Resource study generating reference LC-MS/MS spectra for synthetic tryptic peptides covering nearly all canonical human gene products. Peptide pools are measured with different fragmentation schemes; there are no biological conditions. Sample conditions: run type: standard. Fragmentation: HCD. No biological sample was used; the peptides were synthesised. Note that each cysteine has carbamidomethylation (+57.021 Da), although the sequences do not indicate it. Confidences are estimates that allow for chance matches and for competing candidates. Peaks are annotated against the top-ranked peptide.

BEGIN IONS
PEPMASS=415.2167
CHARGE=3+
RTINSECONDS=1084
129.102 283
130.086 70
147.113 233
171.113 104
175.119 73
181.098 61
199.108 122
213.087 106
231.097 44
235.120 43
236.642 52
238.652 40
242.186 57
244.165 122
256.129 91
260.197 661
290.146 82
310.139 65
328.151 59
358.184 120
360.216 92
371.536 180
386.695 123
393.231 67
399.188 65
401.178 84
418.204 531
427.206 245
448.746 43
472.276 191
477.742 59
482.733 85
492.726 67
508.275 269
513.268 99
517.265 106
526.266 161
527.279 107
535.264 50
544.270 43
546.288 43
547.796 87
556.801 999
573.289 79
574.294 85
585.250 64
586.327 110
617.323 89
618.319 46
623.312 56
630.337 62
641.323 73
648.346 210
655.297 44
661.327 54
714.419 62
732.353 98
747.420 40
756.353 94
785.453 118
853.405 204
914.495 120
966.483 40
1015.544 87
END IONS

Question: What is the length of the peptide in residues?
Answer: 11 residues in total.

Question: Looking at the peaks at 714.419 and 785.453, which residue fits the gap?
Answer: The interval measures 71.034 and matches alanine (A), residue mass 71.037.

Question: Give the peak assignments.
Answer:
  147.113 y(1) +K
  260.197 y(2) +I
  472.276 y(4) +PD
  236.642 y(4)(2+)
  714.419 y(6) +KN
  785.453 y(7) +A
  393.231 y(7)(2+)
  914.495 y(8) +E
  1015.544 y(9) +T
  508.275 y(9)(2+)
  556.801 y(10)(2+) +P
  371.536 y(10)(3+)
  492.726 b(9)(2+)
  129.102 y(1)-H2O
  130.086 y(1)-NH3
  242.186 y(2)-H2O
  448.746 y(8)-H2O(2+)
  547.796 y(10)-H2O(2+)
  310.139 PTE-H2O internal
  328.151 PTE internal
  399.188 PTEA internal
  527.279 PTEAK internal
  641.323 PTEAKN internal

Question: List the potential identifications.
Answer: MPTEAKNPDIK
Probability correct: 99%